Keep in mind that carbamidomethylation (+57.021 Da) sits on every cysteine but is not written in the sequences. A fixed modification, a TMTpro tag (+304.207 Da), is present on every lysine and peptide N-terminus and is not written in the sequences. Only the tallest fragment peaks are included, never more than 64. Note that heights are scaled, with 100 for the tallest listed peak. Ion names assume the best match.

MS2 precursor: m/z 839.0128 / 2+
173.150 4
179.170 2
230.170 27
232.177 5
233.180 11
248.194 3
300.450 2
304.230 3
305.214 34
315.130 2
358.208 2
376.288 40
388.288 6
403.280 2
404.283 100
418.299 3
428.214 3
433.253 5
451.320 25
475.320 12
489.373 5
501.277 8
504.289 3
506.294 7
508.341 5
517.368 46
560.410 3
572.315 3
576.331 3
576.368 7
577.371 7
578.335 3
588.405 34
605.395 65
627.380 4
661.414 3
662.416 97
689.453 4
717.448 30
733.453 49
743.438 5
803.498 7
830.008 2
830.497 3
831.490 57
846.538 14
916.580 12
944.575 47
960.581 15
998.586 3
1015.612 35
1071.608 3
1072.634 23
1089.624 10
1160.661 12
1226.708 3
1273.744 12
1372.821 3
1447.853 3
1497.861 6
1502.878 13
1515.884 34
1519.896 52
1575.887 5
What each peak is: {"y1 +K": 451.320, "y2 +G": 508.341, "y3 +P": 605.395, "y4 +G": 662.416, "y5 +A": 733.453, "y6 +L": 846.538, "y7 +N": 960.581, "y8 +E": 1089.624, "y9 +A": 1160.661, "y10 +L": 1273.744, "b1 +V": 404.283, "b2 +L": 517.368, "b3 +A": 588.405, "b4 +E": 717.448, "b5 +N": 831.490, "b6 +L": 944.575, "b7 +A": 1015.612, "b8 +G": 1072.634, "b10 +PG": 1226.708, "y8-H2O": 1071.608, "b7-NH3": 998.586, "a1": 376.288, "a2": 489.373, "a3": 560.410, "a4": 689.453, "a5": 803.498, "a6": 916.580, "p-H2O^2+": 830.008, "p-NH3^2+": 830.497, "int AEN": 315.130, "int LAEN": 428.214, "intact tag": 305.214}
Proposed sequence: VLAENLAGPGK
Conf.: very strong, 99%
Mods: only the fixed ones | Molecular formula: C63[13C]14H131N15[15N]4O21 | Share of listed intensity explained: 76% | Source protein: Titin (TTN, Q8WZ42) | Protein positions: 14884-14894 | Species: Homo sapiens

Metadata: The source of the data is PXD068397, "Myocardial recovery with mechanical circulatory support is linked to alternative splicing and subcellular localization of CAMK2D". Biological source: Homo sapiens. The study seeks molecular signatures of myocardial recovery (reverse remodeling) after left ventricular assist device support in heart failure. Paired pre- and post-LVAD myocardial samples from responders and non-responders, plus non-failing control hearts, were profiled by RNA-seq and TMT proteomics and phosphoproteomics, with follow-up in rodent cardiomyocytes and engineered heart tissues. The proteins had been digested by trypsin. Recorded on Q Exactive HF-X. The software merged each recognised isotope cluster into one peak at charge 1.